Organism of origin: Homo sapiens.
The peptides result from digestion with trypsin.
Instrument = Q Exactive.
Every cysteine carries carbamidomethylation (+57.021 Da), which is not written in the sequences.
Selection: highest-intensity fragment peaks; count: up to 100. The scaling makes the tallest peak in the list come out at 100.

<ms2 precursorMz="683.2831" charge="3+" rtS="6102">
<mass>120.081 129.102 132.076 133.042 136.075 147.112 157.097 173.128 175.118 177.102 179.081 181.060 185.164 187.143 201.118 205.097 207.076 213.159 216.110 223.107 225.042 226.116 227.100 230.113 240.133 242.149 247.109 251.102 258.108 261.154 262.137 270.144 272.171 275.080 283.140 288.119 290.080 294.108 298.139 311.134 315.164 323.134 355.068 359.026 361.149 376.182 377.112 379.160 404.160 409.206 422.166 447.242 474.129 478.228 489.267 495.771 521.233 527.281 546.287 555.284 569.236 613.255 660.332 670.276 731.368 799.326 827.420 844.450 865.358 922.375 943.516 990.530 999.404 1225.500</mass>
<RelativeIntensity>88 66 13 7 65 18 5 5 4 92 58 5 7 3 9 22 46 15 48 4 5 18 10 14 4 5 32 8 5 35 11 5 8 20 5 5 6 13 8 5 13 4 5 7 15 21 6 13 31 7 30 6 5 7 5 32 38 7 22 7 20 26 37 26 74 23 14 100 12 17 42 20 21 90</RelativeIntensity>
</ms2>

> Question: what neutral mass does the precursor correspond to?
It comes to 2046.827 Da, via (m/z − 1.00728) × 3.

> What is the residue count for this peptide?
It has 17 residues.

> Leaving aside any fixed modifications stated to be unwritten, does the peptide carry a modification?
No modification to report.

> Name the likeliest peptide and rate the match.
1) GFNCESKPEAEETCFDK	0.99

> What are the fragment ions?
y1 147.112, y2 262.137, y3 409.206, y4 569.236, y5 670.276, y6 799.326, y8 999.404, y10 1225.500, y10^2+ 613.255, y14^2+ 865.358, y15^2+ 922.375, b2 205.097, y1-H2O 129.102, a2 177.102, internal PEA 298.139, internal CES 377.112, imm F 120.081, imm C(cam) 133.042

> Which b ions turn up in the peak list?
b2.

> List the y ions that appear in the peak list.
y1, y2, y3, y4, y5, y6, y8, y10, y14 and y15.

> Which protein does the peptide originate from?
Fibronectin (FN1, P02751), residues 84 to 100.